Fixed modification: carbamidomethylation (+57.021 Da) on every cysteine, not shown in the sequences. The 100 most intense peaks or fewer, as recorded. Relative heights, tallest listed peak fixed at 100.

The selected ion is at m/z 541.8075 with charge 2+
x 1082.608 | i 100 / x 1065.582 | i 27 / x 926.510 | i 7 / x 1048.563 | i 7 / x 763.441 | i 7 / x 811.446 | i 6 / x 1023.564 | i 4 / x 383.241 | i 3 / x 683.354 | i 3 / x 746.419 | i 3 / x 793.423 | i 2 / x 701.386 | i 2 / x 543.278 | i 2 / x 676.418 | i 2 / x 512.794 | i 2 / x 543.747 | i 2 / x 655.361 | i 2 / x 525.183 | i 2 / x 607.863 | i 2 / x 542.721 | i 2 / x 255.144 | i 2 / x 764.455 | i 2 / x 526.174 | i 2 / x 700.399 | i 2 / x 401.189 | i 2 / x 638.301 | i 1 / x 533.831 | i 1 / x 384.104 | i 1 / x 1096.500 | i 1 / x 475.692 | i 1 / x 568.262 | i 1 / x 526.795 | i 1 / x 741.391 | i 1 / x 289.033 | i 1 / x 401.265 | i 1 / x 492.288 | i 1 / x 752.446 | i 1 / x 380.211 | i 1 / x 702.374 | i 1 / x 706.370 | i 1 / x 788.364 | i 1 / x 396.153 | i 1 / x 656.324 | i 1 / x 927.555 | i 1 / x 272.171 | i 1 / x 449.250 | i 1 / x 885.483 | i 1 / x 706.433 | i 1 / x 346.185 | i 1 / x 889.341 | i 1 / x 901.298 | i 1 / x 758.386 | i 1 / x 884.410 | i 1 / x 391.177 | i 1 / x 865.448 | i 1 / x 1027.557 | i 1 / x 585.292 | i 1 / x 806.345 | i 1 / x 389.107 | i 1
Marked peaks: y2 272.171; y5 676.418; y6 763.441; y7 926.510; b5 683.354; b6 811.446; y2-NH3 255.144; y3-NH3 383.241; y6-NH3 746.419; b6-H2O 793.423; a5 655.361; parent 1082.608
ID: RYSYLKPR (prob. 99%)
Modifications: none
Monoisotopic mass: 1081.6033 Da
Error: -2.6 ppm
Intensity explained: 61%
Backbone bonds with an ion: 5 of 7
Protein's organism: Mus musculus

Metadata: Taxon: Mus musculus. Digestion protease: trypsin. Note that the instrument was timsTOF Pro. The software merged each recognised isotope cluster into one peak at charge 1.